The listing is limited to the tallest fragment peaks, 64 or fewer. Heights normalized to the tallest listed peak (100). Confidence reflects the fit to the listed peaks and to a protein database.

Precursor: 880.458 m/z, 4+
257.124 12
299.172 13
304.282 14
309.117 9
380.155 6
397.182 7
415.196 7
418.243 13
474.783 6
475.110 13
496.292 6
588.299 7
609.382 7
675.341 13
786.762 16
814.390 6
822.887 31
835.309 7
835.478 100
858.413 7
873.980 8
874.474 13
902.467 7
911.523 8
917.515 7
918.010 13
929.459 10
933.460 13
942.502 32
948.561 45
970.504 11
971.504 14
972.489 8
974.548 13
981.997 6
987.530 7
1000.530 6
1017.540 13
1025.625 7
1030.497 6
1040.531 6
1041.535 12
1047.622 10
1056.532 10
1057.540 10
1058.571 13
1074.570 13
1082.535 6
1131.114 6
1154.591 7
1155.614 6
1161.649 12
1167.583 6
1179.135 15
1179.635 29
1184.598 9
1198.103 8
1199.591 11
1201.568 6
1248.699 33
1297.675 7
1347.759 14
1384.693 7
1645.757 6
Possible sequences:
* GQASAPFSLFQHLPAEDFDIVSNVLPELALHR [very likely]
Matched intensity: 35%; Cleavages seen: 11 of 31; Species: Toxoplasma gondii; Measured neutral mass: 3517.803 Da
Ion assignments:
257.124 b3
397.182 b5-H2O
415.196 b5
418.243 y7²⁺
474.783 y8²⁺
496.292 y4
609.382 y5
835.478 y7
948.561 y8
1047.622 y9
1154.591 y31³⁺
1184.598 y21-NH3²⁺
1248.699 y11
1347.759 y12
1384.693 b13

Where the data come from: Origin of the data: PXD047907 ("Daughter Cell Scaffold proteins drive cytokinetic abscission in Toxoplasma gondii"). Organism of origin: Toxoplasma gondii GT1. Sample details: material: tachyzoites. Proteins were proteolysed with trypsin. Instrument for these spectra: Q Exactive.